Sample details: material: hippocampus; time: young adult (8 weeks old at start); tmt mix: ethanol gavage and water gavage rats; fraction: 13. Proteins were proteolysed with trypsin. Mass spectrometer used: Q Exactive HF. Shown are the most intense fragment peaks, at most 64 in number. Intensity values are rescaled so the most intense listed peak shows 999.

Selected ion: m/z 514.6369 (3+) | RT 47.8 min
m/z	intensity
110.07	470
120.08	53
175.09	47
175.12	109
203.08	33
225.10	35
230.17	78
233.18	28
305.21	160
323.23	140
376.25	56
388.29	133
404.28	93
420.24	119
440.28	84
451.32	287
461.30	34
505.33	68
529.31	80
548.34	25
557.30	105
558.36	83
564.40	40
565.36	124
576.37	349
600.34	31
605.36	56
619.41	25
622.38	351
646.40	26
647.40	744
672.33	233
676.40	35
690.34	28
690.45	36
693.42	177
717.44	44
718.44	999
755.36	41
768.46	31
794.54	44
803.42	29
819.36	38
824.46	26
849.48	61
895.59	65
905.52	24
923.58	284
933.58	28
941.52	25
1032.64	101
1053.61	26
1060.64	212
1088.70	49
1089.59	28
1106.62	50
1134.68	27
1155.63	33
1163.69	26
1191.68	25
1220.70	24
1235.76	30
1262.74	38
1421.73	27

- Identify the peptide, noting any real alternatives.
  (+304.21)-VTAAAMAGNK(+304.21)
How sure: 0.99

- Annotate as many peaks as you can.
    175.09 internal AM-CO
  203.08 internal AM
  305.21 tag ion
  404.28 b1
  451.32 y1
  505.33 b2
  548.34 y2-NH3
  558.36 b3-H2O
  565.36 y2
  576.37 b3
  605.36 y3-NH3
  619.41 a4
  622.38 y3
  647.40 b4
  676.40 y4-NH3
  690.45 a5
  693.42 y4
  718.44 b5
  824.46 y5
  849.48 b6